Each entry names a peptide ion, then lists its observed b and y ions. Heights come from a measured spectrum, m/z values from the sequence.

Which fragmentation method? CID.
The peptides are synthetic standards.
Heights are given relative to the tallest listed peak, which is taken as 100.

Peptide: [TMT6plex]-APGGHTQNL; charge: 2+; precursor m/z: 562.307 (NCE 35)
246.145	2	y2
301.207	8	b1
325.185	3	b5++
374.203	2	y3
375.708	9	b6++
439.738	41	b7++
455.282	3	b3
475.251	11	y4
496.759	100	b8++
512.303	4	b4
649.362	16	b5
750.410	13	b6
823.406	10	y8
878.468	3	b7

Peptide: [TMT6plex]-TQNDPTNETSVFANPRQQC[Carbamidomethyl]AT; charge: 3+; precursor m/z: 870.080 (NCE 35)
331.218	2	b1
351.133	6	y3
430.706	6	y7++
459.276	2	b2
479.192	4	y4
487.727	5	y8++
523.246	2	y9++
573.319	8	b3
596.780	15	y10++
607.250	22	y5
646.314	6	y11++
688.346	31	b4
689.830	16	y12++
740.354	9	y13++
763.352	15	y6
785.399	11	b5
804.875	24	y14++
860.404	85	y7
861.897	4	y15++
886.447	12	b6
912.421	4	y16++
960.947	5	y17++
974.447	100	y8
1000.490	14	b7
1001.495	65	b16++
1018.461	4	y18++
1045.484	40	y9
1065.524	43	b17++
1075.482	4	y19++
1129.532	100	b8
1192.553	34	y10
1209.569	20	b19++
1230.580	14	b9
1245.088	5	b20++
1291.621	4	y11
1317.612	10	b10
1378.653	2	y12
1416.680	27	b11
1634.786	2	b13
1748.829	2	b14

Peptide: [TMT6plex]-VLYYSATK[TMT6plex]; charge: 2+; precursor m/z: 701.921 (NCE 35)
329.239	55	b1
376.276	36	y1
442.323	59	b2
477.323	26	y2
548.361	24	y3
605.386	68	b3
635.393	63	y4
768.449	36	b4
798.456	85	y5
855.481	25	b5
926.518	19	b6
961.519	83	y6
1027.566	18	b7
1074.603	100	y7

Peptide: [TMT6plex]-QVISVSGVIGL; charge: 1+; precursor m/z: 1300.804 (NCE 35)
457.297	9	b2
570.381	16	b3
657.413	13	b4
756.482	22	b5
843.514	18	b6
844.514	1	y9
900.535	25	b7
999.604	88	b8
1112.688	100	b9
1169.709	29	b10

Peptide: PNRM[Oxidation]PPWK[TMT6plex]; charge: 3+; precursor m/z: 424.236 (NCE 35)
212.103	8	b2
258.123	23	b4++
306.650	27	b5++
330.208	15	y3++
355.176	27	b6++
368.204	12	b3
376.276	96	y1
378.734	100	y4++
448.216	38	b7++
452.252	8	y5++
515.240	42	b4
530.302	35	y6++
562.355	46	y2
587.324	69	y7++
659.408	27	y3
756.461	4	y4